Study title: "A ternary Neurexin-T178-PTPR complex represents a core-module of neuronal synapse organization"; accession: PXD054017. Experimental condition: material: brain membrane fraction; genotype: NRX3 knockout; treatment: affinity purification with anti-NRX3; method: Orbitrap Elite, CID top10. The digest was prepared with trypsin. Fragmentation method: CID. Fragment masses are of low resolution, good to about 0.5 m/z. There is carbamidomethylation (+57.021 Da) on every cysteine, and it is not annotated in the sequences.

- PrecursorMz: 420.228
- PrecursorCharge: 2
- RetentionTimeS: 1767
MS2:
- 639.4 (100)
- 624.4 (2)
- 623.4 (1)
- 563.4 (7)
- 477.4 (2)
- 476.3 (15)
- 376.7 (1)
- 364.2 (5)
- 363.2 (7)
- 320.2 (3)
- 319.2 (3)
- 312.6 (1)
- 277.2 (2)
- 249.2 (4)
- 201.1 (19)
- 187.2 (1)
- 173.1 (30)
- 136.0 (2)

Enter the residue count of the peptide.
7 amino acid residues.

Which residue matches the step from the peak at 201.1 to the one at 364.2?
Between the peaks lies a gap of 163.1, matching tyrosine (Y), for which the residue mass is 163.1.

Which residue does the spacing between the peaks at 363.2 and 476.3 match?
A difference of 113.1 is observed; it matches leucine or isoleucine (L/I), residue mass 113.1.

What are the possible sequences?
  SLYLSEK	high

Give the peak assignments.
y3 +SEK: 363.2
y4 +L: 476.3
y5 +Y: 639.4
y5^2: 320.2
b2 +SL: 201.1
b3 +Y: 364.2
a2: 173.1

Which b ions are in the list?
b2 and b3.